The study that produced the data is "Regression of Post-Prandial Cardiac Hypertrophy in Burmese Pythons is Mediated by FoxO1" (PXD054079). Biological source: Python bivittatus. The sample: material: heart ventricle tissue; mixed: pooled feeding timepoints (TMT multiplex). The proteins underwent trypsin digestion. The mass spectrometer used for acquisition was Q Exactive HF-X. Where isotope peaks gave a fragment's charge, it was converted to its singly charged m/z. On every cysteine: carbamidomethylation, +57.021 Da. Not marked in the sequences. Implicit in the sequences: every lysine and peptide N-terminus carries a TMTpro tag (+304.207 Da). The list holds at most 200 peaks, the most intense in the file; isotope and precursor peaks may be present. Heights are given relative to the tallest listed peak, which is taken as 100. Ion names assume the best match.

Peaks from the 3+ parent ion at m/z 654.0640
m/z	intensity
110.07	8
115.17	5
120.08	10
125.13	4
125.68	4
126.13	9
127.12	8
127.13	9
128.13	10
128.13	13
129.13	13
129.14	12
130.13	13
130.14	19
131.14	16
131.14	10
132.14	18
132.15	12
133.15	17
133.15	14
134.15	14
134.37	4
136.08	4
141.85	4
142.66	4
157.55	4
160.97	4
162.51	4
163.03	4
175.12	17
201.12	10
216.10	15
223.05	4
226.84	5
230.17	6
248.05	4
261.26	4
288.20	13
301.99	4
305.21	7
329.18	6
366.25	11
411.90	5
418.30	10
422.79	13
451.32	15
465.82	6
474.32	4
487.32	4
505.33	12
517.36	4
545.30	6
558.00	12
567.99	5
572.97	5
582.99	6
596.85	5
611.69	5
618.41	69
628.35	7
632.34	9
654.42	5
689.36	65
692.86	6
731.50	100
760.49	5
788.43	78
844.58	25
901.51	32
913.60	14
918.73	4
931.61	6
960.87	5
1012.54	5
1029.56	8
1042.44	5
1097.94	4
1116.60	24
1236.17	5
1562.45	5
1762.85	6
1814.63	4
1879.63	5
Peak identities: [(126.13, "tag reporter"), (127.12, "tag reporter"), (127.13, "tag reporter"), (128.13, "tag reporter"), (128.13, "tag reporter"), (129.13, "tag reporter"), (129.14, "tag reporter"), (130.13, "tag reporter"), (130.14, "tag reporter"), (131.14, "tag reporter"), (131.14, "tag reporter"), (132.14, "tag reporter"), (132.15, "tag reporter"), (133.15, "tag reporter"), (133.15, "tag reporter"), (134.15, "tag reporter"), (175.12, "y1"), (201.12, "int SL"), (216.10, "int SQ"), (288.20, "y2"), (305.21, "cleaved tag"), (329.18, "int LSQ"), (418.30, "b1"), (487.32, "b2-H2O"), (505.33, "b2"), (545.30, "y4"), (618.41, "b3"), (632.34, "y5"), (689.36, "y6"), (731.50, "b4"), (788.43, "y7"), (844.58, "b5"), (901.51, "y8"), (913.60, "b6-H2O"), (931.61, "b6"), (1012.54, "y9-NH3"), (1029.56, "y9"), (1116.60, "y10")]
Peptide: LSLLLSQLVGSQEIR - 99%
Modified residues: only the fixed ones
Theoretical neutral mass: 1959.1689 Da
Precursor error: +0.6 ppm
Share of listed intensity explained: 75%
Backbone bonds with an ion: 13 of 14
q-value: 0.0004
Protein: Nuclear pore complex protein Nup98-Nup96 (NUP98, A0A9F5MYV7)
Species: Python bivittatus